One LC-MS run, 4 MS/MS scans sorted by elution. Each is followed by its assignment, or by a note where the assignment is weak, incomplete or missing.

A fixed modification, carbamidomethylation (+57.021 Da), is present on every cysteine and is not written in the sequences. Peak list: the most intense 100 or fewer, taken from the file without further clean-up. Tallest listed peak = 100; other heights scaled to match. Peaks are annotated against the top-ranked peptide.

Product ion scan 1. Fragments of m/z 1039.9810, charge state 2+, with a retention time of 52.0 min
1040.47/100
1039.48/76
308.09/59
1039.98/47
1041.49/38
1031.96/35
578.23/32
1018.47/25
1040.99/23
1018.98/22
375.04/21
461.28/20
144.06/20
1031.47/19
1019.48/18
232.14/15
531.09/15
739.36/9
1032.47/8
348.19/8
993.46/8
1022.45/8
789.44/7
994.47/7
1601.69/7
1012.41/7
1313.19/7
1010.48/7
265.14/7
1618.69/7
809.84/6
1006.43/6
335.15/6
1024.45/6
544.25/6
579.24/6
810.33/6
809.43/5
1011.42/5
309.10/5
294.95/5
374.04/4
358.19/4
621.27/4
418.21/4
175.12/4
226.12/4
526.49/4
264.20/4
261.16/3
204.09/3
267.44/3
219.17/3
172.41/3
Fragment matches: 261.16 [y2 +NK], 348.19 [y3 +S], 461.28 [y4 +I], 739.36 [y6 +YD], 358.19 [b3 +(+43.01)-GTR], 544.25 [b5 +GE], 621.27 [b12++], 1618.69 [b15 +VYD], 809.84 [b15++], 1601.69 [b15-NH3], 1031.47 [prec-NH3++], 1039.98 [prec++], 1040.47 [prec++ iso1]
Proposed peptide: (+43.01)-GTRGEHTESEGGVYDISNK
ID confidence: doubtful
Close rivals: none close

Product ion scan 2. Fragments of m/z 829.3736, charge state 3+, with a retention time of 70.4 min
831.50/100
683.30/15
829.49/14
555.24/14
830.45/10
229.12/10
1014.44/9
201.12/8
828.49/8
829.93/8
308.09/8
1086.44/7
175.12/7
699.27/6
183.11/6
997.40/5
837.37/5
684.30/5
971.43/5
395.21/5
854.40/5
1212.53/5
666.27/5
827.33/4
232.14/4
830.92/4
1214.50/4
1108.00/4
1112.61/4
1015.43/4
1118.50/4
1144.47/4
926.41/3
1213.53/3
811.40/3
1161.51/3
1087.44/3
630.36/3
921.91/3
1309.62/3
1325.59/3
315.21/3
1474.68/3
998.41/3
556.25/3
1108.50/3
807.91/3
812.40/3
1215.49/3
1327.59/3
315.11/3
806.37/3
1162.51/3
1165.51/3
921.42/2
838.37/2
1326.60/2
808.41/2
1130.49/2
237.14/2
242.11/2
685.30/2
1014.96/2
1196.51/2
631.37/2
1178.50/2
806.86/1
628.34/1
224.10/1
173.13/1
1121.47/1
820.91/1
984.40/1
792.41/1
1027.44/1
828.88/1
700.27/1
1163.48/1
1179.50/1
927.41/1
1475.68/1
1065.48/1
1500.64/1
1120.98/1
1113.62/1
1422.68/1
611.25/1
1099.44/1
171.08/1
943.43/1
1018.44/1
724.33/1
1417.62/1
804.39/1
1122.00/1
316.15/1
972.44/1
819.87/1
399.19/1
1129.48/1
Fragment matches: none
Proposed peptide: no confident match

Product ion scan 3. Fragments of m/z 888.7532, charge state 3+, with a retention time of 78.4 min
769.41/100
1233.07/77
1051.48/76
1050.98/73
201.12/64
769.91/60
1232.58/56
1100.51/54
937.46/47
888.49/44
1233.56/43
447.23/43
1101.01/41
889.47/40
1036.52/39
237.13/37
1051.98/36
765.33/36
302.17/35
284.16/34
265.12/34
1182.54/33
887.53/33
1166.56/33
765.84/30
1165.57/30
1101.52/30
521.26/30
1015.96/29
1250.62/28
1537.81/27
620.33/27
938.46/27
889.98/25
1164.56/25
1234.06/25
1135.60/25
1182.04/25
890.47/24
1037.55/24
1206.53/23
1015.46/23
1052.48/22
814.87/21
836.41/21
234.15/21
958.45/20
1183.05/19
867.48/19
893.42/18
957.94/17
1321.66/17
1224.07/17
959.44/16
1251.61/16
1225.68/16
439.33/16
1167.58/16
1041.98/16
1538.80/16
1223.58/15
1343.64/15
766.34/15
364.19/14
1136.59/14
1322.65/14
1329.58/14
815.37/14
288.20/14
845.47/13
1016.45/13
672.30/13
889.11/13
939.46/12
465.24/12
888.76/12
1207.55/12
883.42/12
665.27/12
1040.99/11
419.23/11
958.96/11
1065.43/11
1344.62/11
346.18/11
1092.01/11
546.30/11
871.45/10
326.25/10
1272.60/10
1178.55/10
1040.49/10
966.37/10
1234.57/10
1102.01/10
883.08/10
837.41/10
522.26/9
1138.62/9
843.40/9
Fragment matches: none
Proposed peptide: unknown

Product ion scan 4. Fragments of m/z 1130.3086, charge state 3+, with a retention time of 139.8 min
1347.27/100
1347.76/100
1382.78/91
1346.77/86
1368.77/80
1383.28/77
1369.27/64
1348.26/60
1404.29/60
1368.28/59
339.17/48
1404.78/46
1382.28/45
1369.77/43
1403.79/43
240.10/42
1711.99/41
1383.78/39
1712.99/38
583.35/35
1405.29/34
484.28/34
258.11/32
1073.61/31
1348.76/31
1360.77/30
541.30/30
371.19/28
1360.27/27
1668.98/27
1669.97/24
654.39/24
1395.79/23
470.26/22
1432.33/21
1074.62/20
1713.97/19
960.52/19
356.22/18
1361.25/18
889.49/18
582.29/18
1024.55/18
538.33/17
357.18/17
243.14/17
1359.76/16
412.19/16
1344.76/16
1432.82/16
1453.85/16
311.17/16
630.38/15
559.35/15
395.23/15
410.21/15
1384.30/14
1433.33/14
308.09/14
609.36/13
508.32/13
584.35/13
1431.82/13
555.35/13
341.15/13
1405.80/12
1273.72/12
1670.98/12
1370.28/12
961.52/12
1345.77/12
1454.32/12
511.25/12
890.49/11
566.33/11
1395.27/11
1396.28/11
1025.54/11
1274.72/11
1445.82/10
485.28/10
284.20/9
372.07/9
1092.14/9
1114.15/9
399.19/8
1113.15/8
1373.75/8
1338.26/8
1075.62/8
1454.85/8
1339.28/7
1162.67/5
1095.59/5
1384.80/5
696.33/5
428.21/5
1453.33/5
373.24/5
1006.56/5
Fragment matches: 559.35 [y5], 630.38 [y6 +A], 889.49 [y8 +CV], 960.52 [y9 +A], 1073.61 [y10 +I], 1273.72 [y12 +TV], 1344.76 [y13 +A], 1711.99 [y16 +PK(+43.01)V], 1113.15 [y21++], 1162.67 [y22++ +V], 1368.28 [y26++], 1403.79 [y27++ +A], 1453.33 [y28++ +V], 356.22 [b3 +LIE], 484.28 [b4 +Q], 583.35 [b5 +V], 654.39 [b6 +A], 1359.76 [y26-NH3++], 1395.27 [y27-NH3++], 566.33 [b5-NH3], 240.10 [int(AGE-H2O)], 258.11 [int(AGE)], 284.20 [int(VIA)], 339.17 [int(EQV-H2O)], 341.15 [int(PNE)], 357.18 [int(EQV)], 371.19 [int(IEQ)], 412.19 [int(APNE)], 428.21 [int(EQVA)], 470.26 [int(IEQV)], 511.25 [int(PNEAV)], 582.29 [int(PNEAVA)], 485.28 [b4 iso1], 584.35 [b5 iso1], 890.49 [y8 iso1], 961.52 [y9 iso1], 1074.62 [y10 iso1], 1075.62 [y10 iso2], 1274.72 [y12 iso1], 1345.77 [y13 iso1], 1360.27 [y26-NH3++ iso1], 1360.77 [y26-NH3++ iso2], 1368.77 [y26++ iso1], 1369.27 [y26++ iso2], 1369.77 [y26++ iso3], 1404.29 [y27++ iso1], 1404.78 [y27++ iso2], 1405.29 [y27++ iso3], 1453.85 [y28++ iso1], 1712.99 [y16 iso1]
Proposed peptide: LIEQVAPNEAVANSLKPK(+43.01)VATVIACVAGELLK
ID confidence: leaning
Close rivals: LIEQVAPNEAVANSLK(+43.01)PKVATVIACVAGELLK (doubtful)
Same sequence; the site is what is uncertain.

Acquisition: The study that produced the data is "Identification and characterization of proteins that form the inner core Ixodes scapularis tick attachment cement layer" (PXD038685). The study covers Ixodes scapularis and Oryctolagus cuniculus. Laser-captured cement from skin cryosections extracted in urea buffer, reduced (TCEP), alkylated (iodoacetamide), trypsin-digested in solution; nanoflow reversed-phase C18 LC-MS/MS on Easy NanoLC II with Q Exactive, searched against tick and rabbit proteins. Sample details: extract: urea protein extract, trypsin digest. The proteins underwent trypsin digestion. Source instrument: Q Exactive HF.